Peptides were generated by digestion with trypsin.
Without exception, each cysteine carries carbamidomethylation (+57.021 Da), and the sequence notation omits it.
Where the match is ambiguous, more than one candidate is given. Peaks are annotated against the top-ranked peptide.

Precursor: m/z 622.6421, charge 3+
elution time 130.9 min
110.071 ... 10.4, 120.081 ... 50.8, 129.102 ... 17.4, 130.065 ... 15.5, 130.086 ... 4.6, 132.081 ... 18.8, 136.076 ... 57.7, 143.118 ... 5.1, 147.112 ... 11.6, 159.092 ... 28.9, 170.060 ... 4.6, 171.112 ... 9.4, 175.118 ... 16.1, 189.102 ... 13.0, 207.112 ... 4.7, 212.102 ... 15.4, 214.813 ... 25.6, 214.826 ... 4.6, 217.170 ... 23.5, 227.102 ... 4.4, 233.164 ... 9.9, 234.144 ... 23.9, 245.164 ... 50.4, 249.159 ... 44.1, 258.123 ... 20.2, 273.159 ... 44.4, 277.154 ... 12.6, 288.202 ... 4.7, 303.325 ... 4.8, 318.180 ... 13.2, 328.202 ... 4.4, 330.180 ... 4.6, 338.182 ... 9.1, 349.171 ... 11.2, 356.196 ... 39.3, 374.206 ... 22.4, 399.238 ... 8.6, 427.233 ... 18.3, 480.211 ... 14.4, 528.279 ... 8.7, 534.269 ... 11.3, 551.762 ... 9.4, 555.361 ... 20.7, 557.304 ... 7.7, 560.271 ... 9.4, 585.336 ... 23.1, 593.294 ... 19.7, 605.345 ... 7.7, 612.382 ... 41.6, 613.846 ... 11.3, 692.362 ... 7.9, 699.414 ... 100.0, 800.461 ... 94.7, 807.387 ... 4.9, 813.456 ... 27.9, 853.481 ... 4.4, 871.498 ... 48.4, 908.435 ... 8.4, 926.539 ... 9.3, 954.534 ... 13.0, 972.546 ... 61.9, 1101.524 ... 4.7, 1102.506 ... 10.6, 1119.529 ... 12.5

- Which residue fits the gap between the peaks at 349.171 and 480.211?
  gap=131.040; residue=methionine (M); residue mass=131.040

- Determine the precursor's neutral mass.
  The m/z less the proton mass (1.00728), all multiplied by 3, is 1864.904 Da.

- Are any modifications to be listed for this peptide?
  No modification to report.

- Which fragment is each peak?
  147.112: y1 +K, 234.144: y2 +S, 349.171: y3 +D, 480.211: y4 +M, 593.294: y5 +I, 692.362: y6 +V, 807.387: y7 +D, 908.435: y8 +T, 1119.529: y10 +PN, 560.271: y10++, 277.154: b2 +LY, 534.269: b4 +WA, 129.102: y1-H2O, 130.086: y1-NH3, 1101.524: y10-H2O, 1102.506: y10-NH3, 249.159: a2, 136.076: immonium Y, 159.092: immonium W

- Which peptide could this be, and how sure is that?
  LYWAVNPNTDVIMDSK, secure

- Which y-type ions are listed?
  y1, y2, y3, y4, y5, y6, y7, y8 and y10.

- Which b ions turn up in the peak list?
  b2 and b4.

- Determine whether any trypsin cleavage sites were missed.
  Missed cleavages: none.